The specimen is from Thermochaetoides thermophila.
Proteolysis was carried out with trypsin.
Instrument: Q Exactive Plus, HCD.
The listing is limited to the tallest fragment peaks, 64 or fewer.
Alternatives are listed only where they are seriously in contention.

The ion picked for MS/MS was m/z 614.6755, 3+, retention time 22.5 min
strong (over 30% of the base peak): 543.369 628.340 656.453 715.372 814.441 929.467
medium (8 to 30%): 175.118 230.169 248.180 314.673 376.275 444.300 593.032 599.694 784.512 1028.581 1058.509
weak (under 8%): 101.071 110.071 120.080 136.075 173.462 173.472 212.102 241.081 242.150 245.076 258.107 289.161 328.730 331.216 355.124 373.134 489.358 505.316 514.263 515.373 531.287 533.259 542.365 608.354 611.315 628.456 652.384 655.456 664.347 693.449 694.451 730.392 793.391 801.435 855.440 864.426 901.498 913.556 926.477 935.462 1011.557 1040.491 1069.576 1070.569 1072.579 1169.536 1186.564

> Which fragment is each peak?
101.071 -> Imm-Q, 175.118 -> y1+, 212.102 -> internal PN, 230.169 -> whole tag, 242.150 -> internal IQ, 245.076 -> internal ED, 258.107 -> internal QE, 314.673 -> y5++, 331.216 -> b1+, 355.124 -> internal QED-H2O, 373.134 -> internal QED, 444.300 -> b2+, 514.263 -> y4-NH3+, 515.373 -> a3+, 531.287 -> y4+, 543.369 -> b3+, 611.315 -> y5-NH3+, 628.340 -> y5+, 628.456 -> a4+, 656.453 -> b4+, 715.372 -> y6+, 784.512 -> b5+, 814.441 -> y7+, 913.556 -> b6+, 929.467 -> y8+, 1011.557 -> b7-NH3+, 1028.581 -> b7+, 1040.491 -> y9-H2O+, 1058.509 -> y9+, 1169.536 -> y10-NH3+, 1186.564 -> y10+

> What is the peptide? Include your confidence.
(+229.16)-TIVIQEDVSPNLER - 99%

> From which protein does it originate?
CCR4-Not complex 3'-5'-exoribonuclease subunit Ccr4 (CTHT_0068500, G0SH31, Chaetomium thermophilum), residues 418 to 431.

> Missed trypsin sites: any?
Count: 0.

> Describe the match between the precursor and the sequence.
m/z calculated: 614.6772. Resulting error: -2.7 ppm.

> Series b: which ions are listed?
b1, b2, b3, b4, b5, b6 and b7.